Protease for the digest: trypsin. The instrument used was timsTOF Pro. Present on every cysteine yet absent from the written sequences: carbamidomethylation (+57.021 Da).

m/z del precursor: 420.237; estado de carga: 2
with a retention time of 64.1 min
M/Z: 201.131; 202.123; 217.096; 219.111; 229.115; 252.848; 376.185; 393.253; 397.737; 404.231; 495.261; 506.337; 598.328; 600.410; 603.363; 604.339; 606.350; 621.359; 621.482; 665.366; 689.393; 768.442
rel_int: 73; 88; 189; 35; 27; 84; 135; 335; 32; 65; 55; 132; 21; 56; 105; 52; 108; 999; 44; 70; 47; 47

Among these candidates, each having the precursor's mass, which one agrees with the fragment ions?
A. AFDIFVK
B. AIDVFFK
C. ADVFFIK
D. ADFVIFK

The answer is A.

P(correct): 99%
Peak annotations: 219.111 [b2]; 393.253 [y3]; 506.337 [y4]; 603.363 [y5-H2O]; 604.339 [y5-NH3]; 621.359 [y5]; 768.442 [y6]